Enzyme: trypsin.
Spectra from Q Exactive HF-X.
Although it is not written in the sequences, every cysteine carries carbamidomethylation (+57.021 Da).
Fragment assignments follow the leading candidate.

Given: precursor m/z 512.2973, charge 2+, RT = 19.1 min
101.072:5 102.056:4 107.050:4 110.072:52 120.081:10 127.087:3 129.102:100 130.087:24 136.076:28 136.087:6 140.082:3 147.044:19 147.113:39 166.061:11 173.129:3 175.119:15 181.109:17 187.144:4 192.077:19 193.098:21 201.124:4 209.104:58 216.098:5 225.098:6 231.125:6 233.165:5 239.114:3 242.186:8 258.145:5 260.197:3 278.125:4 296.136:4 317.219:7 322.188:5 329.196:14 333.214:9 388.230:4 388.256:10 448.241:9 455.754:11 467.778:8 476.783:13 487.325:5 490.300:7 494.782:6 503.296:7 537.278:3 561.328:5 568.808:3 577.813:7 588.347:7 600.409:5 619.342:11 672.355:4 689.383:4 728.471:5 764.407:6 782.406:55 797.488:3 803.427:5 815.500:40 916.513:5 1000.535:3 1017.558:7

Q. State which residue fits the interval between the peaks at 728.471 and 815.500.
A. The gap equals 87.029 and corresponds to serine (S), which has a residue mass of 87.032.

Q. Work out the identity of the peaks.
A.
ion	m/z
immonium Q	101.07
immonium H	110.07
y(1)-H2O	129.10
y(1)-NH3	130.09
y(1)	147.11
a(2)	181.11
b(2)	209.10
int SQ	216.10
int HS	225.10
y(2)-H2O	242.19
y(2)	260.20
b(3)-H2O	278.13
b(3)	296.14
y(3)	317.22
y(4)	388.26
y(9)-H2O^2+	467.78
y(9)^2+	476.78
y(5)	487.33
prec-H2O^2+	503.30
b(5)	537.28
y(6)	600.41
y(7)	728.47
b(8)	764.41
y(8)-H2O	797.49
y(8)	815.50

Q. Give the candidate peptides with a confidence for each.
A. AHSQLVAGIK 90%

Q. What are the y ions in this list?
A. y1, y2, y3, y4, y5, y6, y7, y8 and y9.

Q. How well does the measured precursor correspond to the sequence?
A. The calculated m/z is 512.3009, so the error is -7.1 ppm.

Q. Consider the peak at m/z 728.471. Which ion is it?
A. The signal at m/z 728.471 corresponds to y(7), namely the last 7 residues (QLVAGIK), charge 1+.

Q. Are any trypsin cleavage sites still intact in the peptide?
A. There are none.